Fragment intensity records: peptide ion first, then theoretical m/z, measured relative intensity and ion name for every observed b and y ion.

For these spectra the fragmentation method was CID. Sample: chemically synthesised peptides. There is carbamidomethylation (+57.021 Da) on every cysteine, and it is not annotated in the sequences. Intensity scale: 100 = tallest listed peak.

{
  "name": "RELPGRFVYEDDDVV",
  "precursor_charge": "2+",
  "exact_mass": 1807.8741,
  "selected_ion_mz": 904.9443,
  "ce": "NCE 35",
  "mz": [286.151, 399.235, 428.743, 447.209, 478.277, 496.288, 553.309, 559.809, 562.235, 624.330, 628.793, 657.304, 681.844, 691.278, 709.410, 739.357, 796.871, 826.894, 846.405, 854.341, 856.479, 955.547, 1100.478, 1118.611, 1256.579, 1313.601, 1410.654, 1523.738, 1652.780],
  "ab": [2, 2, 1, 1, 1, 1, 1, 2, 1, 12, 1, 1, 59, 3, 2, 64, 100, 1, 9, 1, 7, 1, 1, 1, 1, 1, 2, 2, 1],
  "ion": ["b2", "b3", "b7++", "y4", "b8++", "b4", "b5", "b9++", "y5", "b10++", "y10++", "y11++", "b11++", "y6", "b6", "b12++", "b13++", "y14++", "b14++", "y7", "b7", "b8", "y9", "b9", "y10", "y11", "y12", "y13", "y14"]
}

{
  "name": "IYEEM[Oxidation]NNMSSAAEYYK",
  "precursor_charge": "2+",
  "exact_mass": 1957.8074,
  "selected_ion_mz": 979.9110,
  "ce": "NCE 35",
  "mz": [277.155, 310.176, 406.197, 473.239, 525.234, 535.240, 582.255, 602.282, 639.277, 673.319, 682.275, 712.795, 744.356, 777.316, 796.318, 831.388, 841.837, 910.361, 918.420, 923.369, 1041.402, 1049.461, 1128.434, 1163.504, 1215.466, 1277.547, 1286.503, 1357.540, 1424.582, 1486.583, 1553.625, 1649.646, 1682.667, 1812.709, 1845.731],
  "ab": [1, 8, 4, 30, 1, 5, 1, 26, 1, 26, 12, 3, 32, 7, 7, 35, 16, 13, 100, 13, 17, 26, 13, 19, 3, 25, 7, 10, 20, 30, 15, 9, 6, 6, 1],
  "ion": ["b2", "y2", "b3", "y3", "y9++", "b4", "y10++", "y4", "y11++", "y5", "b5", "y12++", "y6", "y13++", "b6", "y7", "y14++", "b7", "y8", "y15++", "b8", "y9", "b9", "y10", "b10", "y11", "b11", "b12", "y12", "b13", "y13", "b14", "y14", "b15", "y15"]
}

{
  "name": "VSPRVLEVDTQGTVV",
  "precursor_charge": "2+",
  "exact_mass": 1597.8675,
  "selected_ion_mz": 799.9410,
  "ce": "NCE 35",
  "mz": [318.202, 375.224, 391.232, 440.262, 498.280, 503.282, 539.330, 604.330, 641.344, 652.414, 658.364, 691.867, 706.891, 719.357, 741.402, 750.407, 781.457, 818.425, 880.525, 947.468, 995.552, 1060.552, 1096.600, 1159.620, 1224.658, 1281.680, 1315.722, 1382.727, 1412.774, 1481.796, 1499.806],
  "ab": [1, 2, 1, 4, 1, 7, 5, 12, 7, 21, 3, 58, 59, 29, 100, 2, 28, 7, 65, 9, 22, 2, 10, 1, 17, 3, 1, 7, 1, 1, 1],
  "ion": ["y3", "y4", "b7++", "b4", "b9++", "y5", "b5", "y6", "b12++", "b6", "y12++", "b13++", "y13++", "y7", "b14++", "y14++", "b7", "y8", "b8", "y9", "b9", "y10", "b10", "y11", "b11", "b12", "y12", "b13", "y13", "b14", "y14"]
}

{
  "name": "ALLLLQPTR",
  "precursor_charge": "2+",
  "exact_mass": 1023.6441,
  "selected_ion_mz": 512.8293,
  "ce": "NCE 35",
  "mz": [175.119, 185.128, 251.143, 276.167, 298.213, 364.227, 411.297, 420.769, 477.311, 501.278, 524.381, 614.362, 652.439, 727.446, 749.492, 840.530, 850.540],
  "ab": [2, 13, 1, 1, 2, 2, 52, 65, 2, 88, 56, 100, 60, 54, 2, 29, 5],
  "ion": ["y1", "b2", "y4++", "y2", "b3", "y6++", "b4", "y7++", "y8++", "y4", "b5", "y5", "b6", "y6", "b7", "y7", "b8"]
}

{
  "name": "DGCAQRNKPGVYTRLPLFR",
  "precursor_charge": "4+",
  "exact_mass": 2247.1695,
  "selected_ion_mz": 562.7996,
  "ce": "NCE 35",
  "mz": [173.056, 175.119, 218.139, 266.666, 301.524, 322.187, 323.208, 333.086, 343.163, 344.645, 355.878, 362.170, 395.193, 401.258, 401.667, 404.123, 407.908, 435.271, 440.259, 449.547, 451.782, 465.714, 483.230, 514.241, 532.182, 532.324, 533.314, 572.958, 573.006, 582.848, 592.285, 611.359, 615.692, 643.004, 645.408, 659.885, 673.817, 688.283, 692.027, 692.714, 711.721, 723.933, 780.954, 801.509, 802.326, 802.392, 902.557, 907.460, 930.421, 958.552, 964.002, 1027.474, 1037.536, 1038.568, 1065.620, 1164.689, 1221.710, 1318.763],
  "ab": [1, 3, 1, 1, 1, 3, 1, 3, 2, 1, 1, 1, 1, 2, 2, 3, 1, 5, 12, 2, 3, 6, 5, 6, 10, 10, 10, 9, 9, 9, 3, 23, 11, 4, 7, 100, 9, 18, 1, 14, 10, 4, 3, 1, 5, 5, 1, 1, 7, 1, 1, 1, 1, 1, 1, 1, 1, 1],
  "ion": ["b2", "y1", "y3++", "y4++", "y7+++", "y2", "y5++", "b3", "b9+++", "b6++", "y8+++", "b10+++", "b11+++", "y6++", "b7++", "b4", "y10+++", "y3", "y11+++", "b12+++", "y7++", "b8++", "b13+++", "b9++", "b5", "y4", "y8++", "b15+++", "y14+++", "y9++", "b11++", "y10++", "y15+++", "b17+++", "y5", "y11++", "b12++", "b6", "b18+++", "y17+++", "y18+++", "y12++", "y13++", "y6", "b7", "b14++", "y7", "b16++", "b8", "y16++", "b17++", "b9", "b18++", "y17++", "y8", "y9", "y10", "y11"]
}